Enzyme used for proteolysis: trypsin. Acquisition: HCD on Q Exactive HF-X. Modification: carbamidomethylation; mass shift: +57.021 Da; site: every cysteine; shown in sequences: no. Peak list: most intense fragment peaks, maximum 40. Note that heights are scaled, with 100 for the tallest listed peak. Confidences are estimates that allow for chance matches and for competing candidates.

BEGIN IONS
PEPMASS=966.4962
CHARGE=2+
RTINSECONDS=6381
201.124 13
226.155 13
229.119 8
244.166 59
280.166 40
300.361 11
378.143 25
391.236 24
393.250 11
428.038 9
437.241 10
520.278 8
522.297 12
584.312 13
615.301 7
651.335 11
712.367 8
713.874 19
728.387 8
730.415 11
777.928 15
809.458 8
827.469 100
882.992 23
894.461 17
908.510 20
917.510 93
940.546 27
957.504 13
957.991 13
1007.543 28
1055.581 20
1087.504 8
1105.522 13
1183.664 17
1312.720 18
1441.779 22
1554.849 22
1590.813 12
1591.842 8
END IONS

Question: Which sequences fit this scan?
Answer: S(ph)PILEEKDIPPLEFPK
Posterior probability: 99%
Other candidates: none

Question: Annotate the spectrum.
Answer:
201.12 → int(DI-CO)
226.16 → y2-H2O
229.12 → int(DI)
244.17 → y2
280.17 → b3-H3PO4
378.14 → b3
391.24 → y3
393.25 → b4-H3PO4
437.24 → int(PPLE)
520.28 → y4
522.30 → b5-H3PO4
584.31 → int(PPLEF)
651.34 → b6-H3PO4
730.42 → y6
777.93 → y13 2+
809.46 → y7-H2O
827.47 → y7
882.99 → y15 2+
894.46 → b8-H3PO4
917.51 → p-H3PO4 2+
940.55 → y8
1007.54 → b9-H3PO4
1055.58 → y9
1087.50 → b9-H2O
1105.52 → b9
1312.72 → y11
1554.85 → y13

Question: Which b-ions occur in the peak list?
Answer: b3 and b9.

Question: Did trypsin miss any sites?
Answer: Cleavage did not occur after K7; the total is 1.

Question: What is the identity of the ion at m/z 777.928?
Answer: The signal at m/z 777.928 corresponds to y13 2+, namely the last 13 residues (LEEKDIPPLEFPK), charge 2+.